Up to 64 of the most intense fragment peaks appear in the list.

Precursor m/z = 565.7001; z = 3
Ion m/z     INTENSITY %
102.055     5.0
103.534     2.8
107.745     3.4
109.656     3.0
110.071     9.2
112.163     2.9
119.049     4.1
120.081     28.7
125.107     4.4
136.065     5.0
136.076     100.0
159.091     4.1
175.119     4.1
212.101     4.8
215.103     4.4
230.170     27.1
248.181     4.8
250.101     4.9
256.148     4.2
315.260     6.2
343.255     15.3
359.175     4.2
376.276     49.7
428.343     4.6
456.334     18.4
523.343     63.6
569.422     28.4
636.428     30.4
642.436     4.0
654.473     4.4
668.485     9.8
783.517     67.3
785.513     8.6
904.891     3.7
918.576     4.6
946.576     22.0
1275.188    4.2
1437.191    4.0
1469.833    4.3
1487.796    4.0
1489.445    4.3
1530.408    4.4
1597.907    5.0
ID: (tmt)-LILVDYILFK(tmt)
Est. probability: 0.99
Modifications: a TMT 6/10/11-plex tag on the N-terminus and a TMT 6/10/11-plex tag on K10
Elemental formula: C79[13C]8H141N13[15N]2O18
Error: -0.2 ppm
Intensity explained: 79%
Bonds covered: 9 of 9
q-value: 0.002
From protein: SERPINA10 protein (SERPINA10, A5PJ69)
Location: 238-247
Precursor neutral mass: 1694.078 Da
Order taken from the database: none
Ion assignments:
376.276 y1
523.343 y2
636.428 y3
343.255 b1
456.334 b2
569.422 b3
668.485 b4
783.517 b5
946.576 b6
315.260 a1
428.343 a2
215.103 int VD
120.081 Imm-F
136.076 Imm-Y
230.170 tag ion

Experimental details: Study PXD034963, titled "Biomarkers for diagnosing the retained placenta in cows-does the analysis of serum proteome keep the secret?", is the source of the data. The biological source of the sample is Bos taurus. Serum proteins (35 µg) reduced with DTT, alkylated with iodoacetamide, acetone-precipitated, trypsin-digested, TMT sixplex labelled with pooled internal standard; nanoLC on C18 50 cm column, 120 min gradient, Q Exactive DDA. Recorded for this sample: material: serum; time: 12-24 h after calving; mixed groups: retained placenta and physiologic puerperium samples plus pooled internal standard. The protease used was trypsin. Instrument = Q Exactive.